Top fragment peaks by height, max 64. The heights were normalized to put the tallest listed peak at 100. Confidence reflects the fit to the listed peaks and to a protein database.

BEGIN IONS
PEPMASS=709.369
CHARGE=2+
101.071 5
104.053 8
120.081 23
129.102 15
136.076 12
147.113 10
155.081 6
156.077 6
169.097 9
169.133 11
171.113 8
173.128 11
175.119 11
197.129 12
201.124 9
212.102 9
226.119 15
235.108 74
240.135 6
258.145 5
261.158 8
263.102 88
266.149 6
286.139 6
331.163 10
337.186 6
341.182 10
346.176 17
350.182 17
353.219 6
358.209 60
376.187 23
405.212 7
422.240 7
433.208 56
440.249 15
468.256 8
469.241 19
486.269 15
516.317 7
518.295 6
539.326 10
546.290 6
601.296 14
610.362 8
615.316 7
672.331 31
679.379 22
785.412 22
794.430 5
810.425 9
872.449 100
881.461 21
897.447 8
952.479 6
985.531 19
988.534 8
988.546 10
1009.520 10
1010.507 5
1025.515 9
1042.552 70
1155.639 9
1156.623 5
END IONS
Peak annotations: Q immonium = 101.071; F immonium = 120.081; y1-H2O = 129.102; y1 = 147.113; int(LG) = 171.113; int(IS-CO) = 173.128; int(IS) = 201.124; int(PN) = 212.102; int(QP) = 226.119; a2 = 235.108; int(GIS-H2O) = 240.135; int(GIS) = 258.145; y2 = 261.158; b2 = 263.102; y3-NH3 = 341.182; y3 = 358.209; b3 = 376.187; a4 = 405.212; b4 = 433.208; y4-H2O = 468.256; y4-NH3 = 469.241; y4 = 486.269; a5 = 518.295; b5 = 546.290; y5 = 601.296; b6-H2O = 615.316; y6 = 672.331; y7 = 785.412; y8 = 872.449; y9 = 985.531; y10 = 1042.552; y11 = 1155.639
Sequence: DFLGISLADQPNK
Estimated probability: 0.99
Other contenders: -
Modified residues: none
Calculated mass: 1416.7249 Da
Backbone bonds with an ion: 11 of 12
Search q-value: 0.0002
Protein's organism: Arabidopsis thaliana
Residues whose order the peaks leave open: D1-F2

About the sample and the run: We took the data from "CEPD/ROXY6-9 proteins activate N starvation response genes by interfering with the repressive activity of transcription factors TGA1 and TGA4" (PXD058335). Source species: Arabidopsis thaliana. The peptides come from proteins digested with trypsin. Spectra from Q Exactive HF. Peaks come from MaxQuant's processed lists, in which most multiply charged fragments are given as 1+.